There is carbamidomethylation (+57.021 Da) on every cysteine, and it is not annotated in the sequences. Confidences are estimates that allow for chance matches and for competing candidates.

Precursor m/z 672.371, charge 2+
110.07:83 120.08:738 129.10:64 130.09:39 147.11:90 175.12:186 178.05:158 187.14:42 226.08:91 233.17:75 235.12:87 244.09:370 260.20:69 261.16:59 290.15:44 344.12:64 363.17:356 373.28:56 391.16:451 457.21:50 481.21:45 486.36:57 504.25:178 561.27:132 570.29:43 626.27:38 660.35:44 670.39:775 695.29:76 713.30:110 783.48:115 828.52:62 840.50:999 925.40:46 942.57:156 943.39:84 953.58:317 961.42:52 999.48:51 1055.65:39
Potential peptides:
1. [Formyl]-TNFLGLPALVDR, probability 90%
Monoisotopic mass: 1342.7245 Da; Intensity explained: 74%; Cleavages seen: 7 of 11; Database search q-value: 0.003; Protein's organism: Danio rerio
Explained peaks: 840.50 [y8], 670.39 [y6], 120.08 [immonium F], 391.16 [b3], 244.09 [b2], 363.17 [a3], 953.58 [y9], 175.12 [y1], 504.25 [b4], 561.27 [b5], 783.48 [y7], 226.08 [b2-H2O], 233.17 [FL-CO internal], 261.16 [FL internal], 290.15 [y2]

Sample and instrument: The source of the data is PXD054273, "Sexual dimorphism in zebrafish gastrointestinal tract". organism=Danio rerio. Conditions of this sample: material: gastrointestinal tract. The peptides result from digestion with trypsin. The fragmentation method was HCD, and the measurements were made on Q Exactive HF.